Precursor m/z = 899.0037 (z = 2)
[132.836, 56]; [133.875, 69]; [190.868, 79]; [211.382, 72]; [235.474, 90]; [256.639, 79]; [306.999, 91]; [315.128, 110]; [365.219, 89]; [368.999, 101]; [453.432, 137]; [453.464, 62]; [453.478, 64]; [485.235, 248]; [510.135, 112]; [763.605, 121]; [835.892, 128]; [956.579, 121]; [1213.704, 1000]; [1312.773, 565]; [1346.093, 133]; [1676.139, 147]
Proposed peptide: AAGADVVGGLELIEEILK
Match probability: 60%
Measured neutral mass: 1795.993 Da
Interpreted peaks:
m/z 1213.704: y11
m/z 1312.773: y12
m/z 485.235: b6
m/z 315.128: int AGAD

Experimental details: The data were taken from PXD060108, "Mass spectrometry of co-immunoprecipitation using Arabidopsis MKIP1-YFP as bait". Source species: Arabidopsis thaliana. Sample details: strain: Col-0; extract: anti-YFP co-immunoprecipitate. Protein cleavage by trypsin. Note that the instrument was Q Exactive. The peak lists were processed by MaxQuant, which moves fragments of known charge to their 1+ m/z.